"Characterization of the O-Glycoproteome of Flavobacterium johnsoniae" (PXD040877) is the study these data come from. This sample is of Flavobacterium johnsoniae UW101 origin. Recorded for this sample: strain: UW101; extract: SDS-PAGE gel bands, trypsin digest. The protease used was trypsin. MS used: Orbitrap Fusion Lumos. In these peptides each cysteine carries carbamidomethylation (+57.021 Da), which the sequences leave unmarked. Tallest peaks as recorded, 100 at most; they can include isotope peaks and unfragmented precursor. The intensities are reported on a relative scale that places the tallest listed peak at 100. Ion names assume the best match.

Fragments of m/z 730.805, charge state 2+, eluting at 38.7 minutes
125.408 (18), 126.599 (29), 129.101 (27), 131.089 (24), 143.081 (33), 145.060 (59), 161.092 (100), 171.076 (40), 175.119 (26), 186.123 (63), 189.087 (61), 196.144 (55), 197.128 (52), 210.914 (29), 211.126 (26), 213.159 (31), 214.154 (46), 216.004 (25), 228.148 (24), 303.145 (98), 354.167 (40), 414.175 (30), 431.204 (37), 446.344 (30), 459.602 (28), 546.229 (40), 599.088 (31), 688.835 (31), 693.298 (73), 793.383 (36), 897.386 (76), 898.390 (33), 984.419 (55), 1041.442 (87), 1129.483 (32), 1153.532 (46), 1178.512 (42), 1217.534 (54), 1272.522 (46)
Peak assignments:
303.145	y2 +HF
431.204	y3 +Q
546.229	y4 +D
693.298	y5 +F
897.386	y7 +GF
984.419	y8 +S
1041.442	y9 +G
1272.522	y12 +SGS
189.087	b2 +TS
414.175	y3-17
171.076	b2-18
161.092	a2
145.060	internal SG
898.390	y7 iso1
Suggested sequence: TSSGSGSGFFDQHF [high]
PTMs: none; Matched intensity: 49%; Bonds covered: 8 of 13; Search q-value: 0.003; Source protein: OmpA/MotB domain protein (Fjoh_0697, A5FM39); Protein positions: 41-54; Taxon: Flavobacterium johnsoniae; Measured neutral mass: 1459.595 Da; Cleavage: one end was not made by the enzyme; Residues the ladder does not order: T1-S2, S3-S5, G8-F9, H13-F14